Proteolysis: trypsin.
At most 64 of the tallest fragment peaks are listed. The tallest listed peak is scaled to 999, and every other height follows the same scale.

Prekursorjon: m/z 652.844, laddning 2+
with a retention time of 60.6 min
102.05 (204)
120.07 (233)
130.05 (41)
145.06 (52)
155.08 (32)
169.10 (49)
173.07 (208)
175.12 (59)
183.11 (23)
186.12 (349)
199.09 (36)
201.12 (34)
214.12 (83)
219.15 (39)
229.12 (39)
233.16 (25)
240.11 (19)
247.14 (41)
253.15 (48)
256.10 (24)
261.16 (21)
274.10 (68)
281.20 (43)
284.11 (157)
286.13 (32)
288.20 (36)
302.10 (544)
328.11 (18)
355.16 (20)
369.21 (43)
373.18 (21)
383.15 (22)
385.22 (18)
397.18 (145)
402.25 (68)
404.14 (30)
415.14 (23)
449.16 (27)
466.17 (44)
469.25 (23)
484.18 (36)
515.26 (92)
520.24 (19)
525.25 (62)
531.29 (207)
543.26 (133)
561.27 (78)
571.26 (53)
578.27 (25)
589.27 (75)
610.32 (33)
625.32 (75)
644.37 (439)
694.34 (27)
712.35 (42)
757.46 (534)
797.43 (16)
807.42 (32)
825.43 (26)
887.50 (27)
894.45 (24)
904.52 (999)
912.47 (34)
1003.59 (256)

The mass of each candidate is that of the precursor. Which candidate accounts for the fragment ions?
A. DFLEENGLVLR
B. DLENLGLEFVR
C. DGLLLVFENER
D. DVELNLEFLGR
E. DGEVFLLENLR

Candidate E.

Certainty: high
Fragment assignments: 102.05 (immonium E); 145.06 (a2); 175.12 (y1); 201.12 (EV-CO internal); 219.15 (VF-CO internal); 229.12 (EV internal); 247.14 (VF internal); 261.16 (FL internal); 274.10 (a3); 302.10 (b3); 385.22 (y3-NH3); 531.29 (y4); 644.37 (y5); 757.46 (y6); 887.50 (y7-NH3); 904.52 (y7); 1003.59 (y8)